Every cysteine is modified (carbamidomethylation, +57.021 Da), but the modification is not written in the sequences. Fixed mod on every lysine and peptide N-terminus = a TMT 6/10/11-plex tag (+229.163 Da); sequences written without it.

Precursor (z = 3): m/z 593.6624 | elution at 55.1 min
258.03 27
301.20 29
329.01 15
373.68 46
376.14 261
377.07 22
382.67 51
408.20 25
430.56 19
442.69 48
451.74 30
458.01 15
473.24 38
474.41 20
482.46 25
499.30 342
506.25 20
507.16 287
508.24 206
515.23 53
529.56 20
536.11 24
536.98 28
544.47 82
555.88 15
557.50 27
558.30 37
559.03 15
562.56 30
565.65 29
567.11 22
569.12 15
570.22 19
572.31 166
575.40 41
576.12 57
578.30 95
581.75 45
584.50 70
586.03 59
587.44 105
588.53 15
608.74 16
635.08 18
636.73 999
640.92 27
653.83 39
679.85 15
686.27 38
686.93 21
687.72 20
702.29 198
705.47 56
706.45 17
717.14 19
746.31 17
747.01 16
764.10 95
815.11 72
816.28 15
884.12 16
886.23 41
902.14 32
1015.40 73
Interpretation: SQQLESLQEMK - near certain
Molecular formula: C70[13C]8H133N17[15N]2O25S
Calculated mass: 1777.9650 Da
Bond coverage: 7 of 10
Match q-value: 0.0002
Protein match: Rab GTPase-binding effector protein 1 (Rabep1, O35551)
Residues: 766-776
Precursor neutral mass: 1777.965 Da
Residues the ladder does not order: S1-L4
Fragment assignments: 376.14 -> y1 +K | 507.16 -> y2 +M | 764.10 -> y4 +QE | 686.27 -> b4 | 408.20 -> b5 2+ +E | 451.74 -> b6 2+ +S | 1015.40 -> b7 +L | 572.31 -> b8 2+ +Q | 636.73 -> b9 2+ +E | 702.29 -> b10 2+ +M | 499.30 -> b7-H2O 2+ | 587.44 -> parent-H2O 3+ | 377.07 -> y1 isotope

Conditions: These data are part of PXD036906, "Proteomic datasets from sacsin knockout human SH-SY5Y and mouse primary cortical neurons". Origin (species): Mus musculus. Digestion enzyme: trypsin. Which fragmentation method? CID. Fragment tolerance: 0.5 m/z.